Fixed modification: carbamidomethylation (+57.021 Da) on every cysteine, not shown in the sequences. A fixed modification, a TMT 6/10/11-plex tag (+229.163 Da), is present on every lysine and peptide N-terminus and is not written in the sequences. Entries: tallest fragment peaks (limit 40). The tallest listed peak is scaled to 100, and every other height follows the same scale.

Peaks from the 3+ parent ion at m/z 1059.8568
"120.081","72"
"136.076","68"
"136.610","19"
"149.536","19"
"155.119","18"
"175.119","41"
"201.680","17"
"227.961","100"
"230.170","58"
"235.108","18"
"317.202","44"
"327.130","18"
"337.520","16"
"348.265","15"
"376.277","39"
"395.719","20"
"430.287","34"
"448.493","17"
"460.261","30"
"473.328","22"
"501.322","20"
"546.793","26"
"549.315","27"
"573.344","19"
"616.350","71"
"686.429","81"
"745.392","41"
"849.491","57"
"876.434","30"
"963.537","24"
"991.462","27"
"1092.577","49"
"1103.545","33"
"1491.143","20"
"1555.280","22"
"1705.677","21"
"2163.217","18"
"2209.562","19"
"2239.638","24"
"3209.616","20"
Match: TELLYNELESTFYQNPDNLDNLFR
Probability correct: 0.90
Other contenders: none in contention
Modifications: only the fixed ones | Molecular formula: C140[13C]4H214N33[15N]O47 | Theoretical neutral mass: 3176.5505 Da | Error: -0.6 ppm | Matched intensity: 43% | Bonds covered: 9 of 23 | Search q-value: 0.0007 | Residues the ladder does not order: T1-E2, L8-N15, P16-D20, N21-F23
Peak identities: 175.119 y1; 549.315 y4; 1103.545 y9; 460.261 b2; 573.344 b3; 686.429 b4; 849.491 b5; 963.537 b6; 1092.577 b7; 327.130 internal NPD; 120.081 imm. F; 136.076 imm. Y; 230.170 cleaved tag

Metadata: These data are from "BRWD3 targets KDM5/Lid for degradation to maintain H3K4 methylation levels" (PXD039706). The specimen is from Drosophila melanogaster. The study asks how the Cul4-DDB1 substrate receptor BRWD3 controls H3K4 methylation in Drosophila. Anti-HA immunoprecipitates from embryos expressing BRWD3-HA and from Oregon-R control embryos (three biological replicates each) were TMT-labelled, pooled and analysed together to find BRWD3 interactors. Recorded for this sample: material: embryos; time: 18-24 h after egg laying; extract: anti-HA immunoprecipitation; mixed conditions: BRWD3-HA IP and Oregon-R control IP, 3 replicates each. Proteolysis: trypsin. Acquisition: HCD on Orbitrap Fusion.